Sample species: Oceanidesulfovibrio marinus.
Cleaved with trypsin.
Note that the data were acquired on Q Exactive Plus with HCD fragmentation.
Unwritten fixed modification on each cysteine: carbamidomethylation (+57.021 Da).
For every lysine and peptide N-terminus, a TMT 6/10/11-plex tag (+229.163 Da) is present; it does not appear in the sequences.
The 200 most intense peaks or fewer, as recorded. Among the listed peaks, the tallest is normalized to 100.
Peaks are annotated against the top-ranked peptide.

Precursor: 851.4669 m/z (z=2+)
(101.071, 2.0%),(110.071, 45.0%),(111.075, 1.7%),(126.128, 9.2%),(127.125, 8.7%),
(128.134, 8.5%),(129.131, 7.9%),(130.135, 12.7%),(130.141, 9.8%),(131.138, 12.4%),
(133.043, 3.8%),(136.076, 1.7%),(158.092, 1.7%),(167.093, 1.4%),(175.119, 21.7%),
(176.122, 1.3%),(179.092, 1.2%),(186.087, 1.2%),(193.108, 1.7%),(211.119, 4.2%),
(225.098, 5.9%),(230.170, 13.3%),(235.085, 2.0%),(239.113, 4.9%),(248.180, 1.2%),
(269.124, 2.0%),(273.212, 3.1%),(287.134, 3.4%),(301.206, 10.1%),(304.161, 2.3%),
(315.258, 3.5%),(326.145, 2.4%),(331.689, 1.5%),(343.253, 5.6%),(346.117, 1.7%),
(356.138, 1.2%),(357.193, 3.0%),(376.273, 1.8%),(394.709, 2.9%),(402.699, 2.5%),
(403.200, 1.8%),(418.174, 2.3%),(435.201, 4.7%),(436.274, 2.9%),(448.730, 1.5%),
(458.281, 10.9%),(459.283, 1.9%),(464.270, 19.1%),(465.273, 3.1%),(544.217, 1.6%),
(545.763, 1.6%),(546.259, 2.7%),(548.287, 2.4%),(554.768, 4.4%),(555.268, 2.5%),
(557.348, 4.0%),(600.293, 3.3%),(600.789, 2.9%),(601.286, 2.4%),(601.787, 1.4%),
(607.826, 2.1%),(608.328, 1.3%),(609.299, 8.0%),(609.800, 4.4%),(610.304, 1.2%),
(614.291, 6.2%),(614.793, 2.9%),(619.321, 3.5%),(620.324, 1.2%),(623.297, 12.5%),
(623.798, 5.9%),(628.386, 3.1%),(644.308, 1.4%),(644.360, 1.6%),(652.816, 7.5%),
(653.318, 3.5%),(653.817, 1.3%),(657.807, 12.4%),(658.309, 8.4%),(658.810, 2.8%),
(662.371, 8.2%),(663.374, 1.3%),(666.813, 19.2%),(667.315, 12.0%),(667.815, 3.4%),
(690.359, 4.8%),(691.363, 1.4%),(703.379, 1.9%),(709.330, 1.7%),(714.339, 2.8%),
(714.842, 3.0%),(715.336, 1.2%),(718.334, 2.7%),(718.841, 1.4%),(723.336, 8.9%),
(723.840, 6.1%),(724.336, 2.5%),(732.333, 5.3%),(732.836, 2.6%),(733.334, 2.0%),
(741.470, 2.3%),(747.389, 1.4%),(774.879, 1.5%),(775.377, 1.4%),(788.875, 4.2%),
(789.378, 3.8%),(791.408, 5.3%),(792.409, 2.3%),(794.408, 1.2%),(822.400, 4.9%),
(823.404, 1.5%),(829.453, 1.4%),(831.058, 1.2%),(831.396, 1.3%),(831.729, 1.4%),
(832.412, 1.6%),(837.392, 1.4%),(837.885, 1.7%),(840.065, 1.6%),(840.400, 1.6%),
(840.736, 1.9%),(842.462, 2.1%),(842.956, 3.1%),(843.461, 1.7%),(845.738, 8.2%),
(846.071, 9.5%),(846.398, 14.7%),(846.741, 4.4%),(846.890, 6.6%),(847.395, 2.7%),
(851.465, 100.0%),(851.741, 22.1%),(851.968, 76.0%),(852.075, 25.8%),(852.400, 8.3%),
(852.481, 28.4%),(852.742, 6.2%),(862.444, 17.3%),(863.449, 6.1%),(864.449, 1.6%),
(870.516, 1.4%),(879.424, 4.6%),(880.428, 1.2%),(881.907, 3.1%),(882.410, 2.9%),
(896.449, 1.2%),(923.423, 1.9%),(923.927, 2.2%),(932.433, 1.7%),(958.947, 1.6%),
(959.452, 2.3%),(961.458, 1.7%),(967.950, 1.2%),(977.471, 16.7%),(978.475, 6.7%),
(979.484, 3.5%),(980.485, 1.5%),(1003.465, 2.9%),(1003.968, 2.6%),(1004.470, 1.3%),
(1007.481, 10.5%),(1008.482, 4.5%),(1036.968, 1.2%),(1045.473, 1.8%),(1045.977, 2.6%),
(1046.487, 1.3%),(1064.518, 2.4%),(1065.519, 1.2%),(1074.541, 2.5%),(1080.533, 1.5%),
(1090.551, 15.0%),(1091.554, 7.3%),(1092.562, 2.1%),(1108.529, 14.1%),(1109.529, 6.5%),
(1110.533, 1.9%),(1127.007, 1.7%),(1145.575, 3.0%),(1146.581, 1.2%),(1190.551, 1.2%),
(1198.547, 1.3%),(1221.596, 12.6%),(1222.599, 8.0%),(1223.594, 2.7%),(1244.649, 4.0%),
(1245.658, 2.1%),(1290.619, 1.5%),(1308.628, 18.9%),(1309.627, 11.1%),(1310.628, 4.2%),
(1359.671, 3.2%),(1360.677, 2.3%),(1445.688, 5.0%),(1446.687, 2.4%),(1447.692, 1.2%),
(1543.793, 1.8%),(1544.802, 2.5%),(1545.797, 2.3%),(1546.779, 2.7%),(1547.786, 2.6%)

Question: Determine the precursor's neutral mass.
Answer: The calculation (m/z − 1.00728) × 2 returns 1700.919 Da.

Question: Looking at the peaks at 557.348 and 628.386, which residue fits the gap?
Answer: A gap of 71.038 fits alanine (A), residue mass 71.037.

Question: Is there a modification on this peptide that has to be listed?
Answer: None to report.

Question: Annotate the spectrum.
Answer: 175.12 y1 +R; 304.16 y2 +E; 703.38 y6; 832.41 y7 +E; 961.46 y8 +E; 1074.54 y9 +I; 1145.58 y10 +A; 1244.65 y11 +V; 1359.67 y12 +D; 343.25 b1 +I; 458.28 b2 +D; 557.35 b3 +V; 628.39 b4 +A; 741.47 b5 +I; 870.52 b6 +E; 158.09 y1-NH3; 287.13 y2-NH3; 315.26 a1; 842.46 p-H2O²⁺; 842.96 p-NH3²⁺; 851.47 p²⁺; 230.17 whole tag; 126.13 reporter ion; 127.13 reporter ion; 128.13 reporter ion; 129.13 reporter ion; 130.14 reporter ion; 130.14 reporter ion; 131.14 reporter ion; 176.12 y1 13C; 459.28 b2 13C; 843.46 p-NH3²⁺ 13C; 851.97 p²⁺ 13C; 1146.58 y10 13C; 1245.66 y11 13C; 1360.68 y12 13C

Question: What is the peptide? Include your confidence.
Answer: IDVAIEENTLAER
Probability correct: 0.99
Probable co-eluting peptide: AYPTCGQTHSMLDATAAIMER, charge 3, m/z 851.74; its peaks: 435.20 y3; 464.27 b2; 548.29 y4; 619.32 y5; 662.37 b4; 690.36 y6; 791.41 y7; 822.40 b5; 862.44 y8; 879.42 b6; 977.47 y9; 1007.48 b7; 1090.55 y10; 1108.53 b8; 1221.60 y11; 1308.63 y12; 1445.69 y13